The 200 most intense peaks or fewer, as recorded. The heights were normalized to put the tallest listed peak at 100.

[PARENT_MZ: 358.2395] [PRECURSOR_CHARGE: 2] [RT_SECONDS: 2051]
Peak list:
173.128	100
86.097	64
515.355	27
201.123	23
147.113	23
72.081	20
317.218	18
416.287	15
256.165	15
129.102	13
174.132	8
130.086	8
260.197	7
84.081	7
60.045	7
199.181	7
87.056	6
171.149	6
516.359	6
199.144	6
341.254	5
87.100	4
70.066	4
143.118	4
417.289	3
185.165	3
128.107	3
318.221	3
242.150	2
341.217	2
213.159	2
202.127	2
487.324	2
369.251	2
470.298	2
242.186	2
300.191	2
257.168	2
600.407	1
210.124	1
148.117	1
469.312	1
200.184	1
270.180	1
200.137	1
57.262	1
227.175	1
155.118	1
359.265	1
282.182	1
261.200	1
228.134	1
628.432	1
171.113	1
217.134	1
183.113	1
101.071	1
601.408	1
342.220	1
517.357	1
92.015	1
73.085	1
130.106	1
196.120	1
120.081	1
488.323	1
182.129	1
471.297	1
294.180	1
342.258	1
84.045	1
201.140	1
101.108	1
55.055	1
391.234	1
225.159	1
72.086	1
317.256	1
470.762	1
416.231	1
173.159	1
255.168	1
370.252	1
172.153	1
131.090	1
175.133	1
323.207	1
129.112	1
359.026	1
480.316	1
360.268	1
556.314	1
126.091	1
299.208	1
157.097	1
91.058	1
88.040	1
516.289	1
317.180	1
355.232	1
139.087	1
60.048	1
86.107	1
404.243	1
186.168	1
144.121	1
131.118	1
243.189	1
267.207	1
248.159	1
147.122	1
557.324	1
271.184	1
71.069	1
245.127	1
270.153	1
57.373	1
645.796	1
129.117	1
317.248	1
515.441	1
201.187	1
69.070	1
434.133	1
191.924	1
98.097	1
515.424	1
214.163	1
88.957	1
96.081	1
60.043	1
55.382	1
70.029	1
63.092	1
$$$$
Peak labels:
60.045  a1
72.081  imm. V
73.085  imm. V iso1
84.081  imm. K-NH3
86.097  imm. L/I
87.100  imm. L/I iso1
101.108  imm. K
129.102  y1-H2O
130.086  y1-NH3
131.090  y1-NH3 iso1
143.118  internal-GL-CO
144.121  internal-GL-CO iso1
147.113  y1
148.117  y1 iso1
157.097  internal-VG
171.113  internal-GL
171.149  internal-VV-CO
172.153  internal-VV-CO iso1
173.128  a2
174.132  a2 iso1
183.113  b2-H2O
185.165  internal-LV-CO
186.168  internal-LV-CO iso1
199.144  internal-VV
201.123  b2
202.127  b2 iso1
213.159  internal-LV
214.163  internal-LV iso1
242.186  y2-H2O
243.189  y2-H2O iso1
256.165  internal-VVG
257.168  internal-VVG iso1
260.197  y2
261.200  y2 iso1
270.180  internal-VGL
271.184  internal-VGL iso1
282.182  b3-H2O
299.208  y3-H2O
300.191  b3
317.218  y3
318.221  y3 iso1
369.251  internal-LVVG
370.252  internal-LVVG iso1
416.287  y4
417.289  y4 iso1
515.355  y5
Candidate peptides:
- SLVVGLK [almost certain]
PTMs: none
Molecular formula: C33H62N8O9
Theoretical neutral mass: 714.4640 Da
Intensity explained: 83%
Cleavages seen: 5 of 6
Protein match: Protein-glutamine gamma-glutamyltransferase 2 (TGM2, A0A0B8RZZ6)
Location: 419-425
Protein's organism: Sus scrofa
Stretches of unproven order: S1-L2

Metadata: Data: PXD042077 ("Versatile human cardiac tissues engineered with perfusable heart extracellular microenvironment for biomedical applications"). Source organism: Sus scrofa domesticus. Sample conditions: material: decellularized heart extracellular matrix hydrogel. Proteins were subjected to digestion with trypsin. Mass spectrometer: Q Exactive HF. Fragmentation method: HCD.